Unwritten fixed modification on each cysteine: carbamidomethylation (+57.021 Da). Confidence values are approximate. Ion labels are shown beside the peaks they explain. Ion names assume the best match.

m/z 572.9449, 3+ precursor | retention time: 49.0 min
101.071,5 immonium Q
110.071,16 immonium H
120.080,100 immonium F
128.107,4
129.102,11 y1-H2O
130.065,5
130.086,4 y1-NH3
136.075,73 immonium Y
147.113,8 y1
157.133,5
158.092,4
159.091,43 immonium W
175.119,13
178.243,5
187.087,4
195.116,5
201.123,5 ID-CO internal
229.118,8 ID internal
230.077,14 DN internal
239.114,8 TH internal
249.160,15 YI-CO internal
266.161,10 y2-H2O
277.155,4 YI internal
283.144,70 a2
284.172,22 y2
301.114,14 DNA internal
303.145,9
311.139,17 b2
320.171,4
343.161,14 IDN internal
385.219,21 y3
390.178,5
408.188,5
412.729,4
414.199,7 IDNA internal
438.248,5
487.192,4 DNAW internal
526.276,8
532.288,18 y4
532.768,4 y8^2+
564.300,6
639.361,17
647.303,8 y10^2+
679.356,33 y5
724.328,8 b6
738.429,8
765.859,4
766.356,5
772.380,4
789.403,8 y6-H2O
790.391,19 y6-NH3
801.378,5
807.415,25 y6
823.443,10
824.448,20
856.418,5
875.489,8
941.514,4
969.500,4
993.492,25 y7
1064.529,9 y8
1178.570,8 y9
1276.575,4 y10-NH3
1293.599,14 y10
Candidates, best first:
  FYIDNAWQFFTHK - very strong
PTMs: none; Formula: C85H109N19O20; Calculated mass: 1715.8096 Da; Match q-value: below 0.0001; Measured neutral mass: 1715.813 Da; Stretches of unproven order: F1-Y2

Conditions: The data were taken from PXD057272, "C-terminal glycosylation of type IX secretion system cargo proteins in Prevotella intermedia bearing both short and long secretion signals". Origin (species): Prevotella intermedia ATCC 25611 = DSM 20706. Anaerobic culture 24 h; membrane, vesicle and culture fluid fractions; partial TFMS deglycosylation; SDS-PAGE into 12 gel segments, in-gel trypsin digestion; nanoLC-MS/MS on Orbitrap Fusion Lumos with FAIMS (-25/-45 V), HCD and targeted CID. Experimental condition: strain: ATCC 25611; medium: brain-heart infusion and tryptic soy broth with hemin, vitamin K and cysteine; time: 24 h growth. Proteolysis was carried out with trypsin. MS instrument: Orbitrap Fusion Lumos.